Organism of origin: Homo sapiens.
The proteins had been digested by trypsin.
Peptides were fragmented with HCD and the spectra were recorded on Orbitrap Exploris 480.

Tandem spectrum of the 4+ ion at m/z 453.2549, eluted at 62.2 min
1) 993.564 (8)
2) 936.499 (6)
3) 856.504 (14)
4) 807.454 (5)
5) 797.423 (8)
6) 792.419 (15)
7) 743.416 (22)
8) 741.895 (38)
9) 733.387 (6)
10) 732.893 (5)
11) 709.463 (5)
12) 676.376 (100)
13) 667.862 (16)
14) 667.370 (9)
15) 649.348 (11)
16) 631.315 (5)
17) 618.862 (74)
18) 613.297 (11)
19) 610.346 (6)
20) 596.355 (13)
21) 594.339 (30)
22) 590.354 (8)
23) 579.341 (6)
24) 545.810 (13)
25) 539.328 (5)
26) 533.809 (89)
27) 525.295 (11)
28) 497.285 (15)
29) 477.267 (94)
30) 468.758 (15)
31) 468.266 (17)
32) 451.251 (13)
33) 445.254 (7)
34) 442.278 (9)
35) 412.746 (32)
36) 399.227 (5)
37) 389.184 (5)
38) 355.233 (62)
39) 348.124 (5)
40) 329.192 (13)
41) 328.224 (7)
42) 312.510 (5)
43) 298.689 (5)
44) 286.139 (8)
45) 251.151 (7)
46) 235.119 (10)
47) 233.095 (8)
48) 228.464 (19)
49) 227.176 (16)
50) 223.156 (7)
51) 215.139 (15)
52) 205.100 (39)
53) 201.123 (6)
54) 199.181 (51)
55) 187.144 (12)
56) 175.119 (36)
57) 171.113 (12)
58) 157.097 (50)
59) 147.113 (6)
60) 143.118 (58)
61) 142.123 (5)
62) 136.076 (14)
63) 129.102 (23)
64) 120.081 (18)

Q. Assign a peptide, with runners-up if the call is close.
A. ILTMDGLIEDIKHRR [almost certain, 99%]

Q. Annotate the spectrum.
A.
175.12  y1
298.69  y4++
709.46  y5
355.23  y5++
412.75  y6++
477.27  y7++
533.81  y8++
590.35  y9++
618.86  y10++
676.38  y11++
451.25  y11+++
741.90  y12++
792.42  y13++
227.18  b2
328.22  b3
631.32  b6
579.34  y4-NH3
807.45  y6-NH3
936.50  y7-NH3
468.27  y7-H2O++
468.76  y7-NH3++
525.30  y8-NH3++
610.35  y10-NH3++
667.37  y11-H2O++
667.86  y11-NH3++
732.89  y12-H2O++
733.39  y12-NH3++
613.30  b6-H2O
199.18  a2
187.14  int LT-CO
205.10  int TM-CO
215.14  int LT
233.10  int TM
286.14  int DGL
348.12  int TMD
399.23  int DGLI
Probable second peptide in the scan: GLPPHLFGPLGPR, charge 3, m/z 453.26; its peaks: b2 171.11, y3 329.19, y4 442.28, y5 539.33, y6 596.36, y7 743.42, y8 856.50, y9 993.56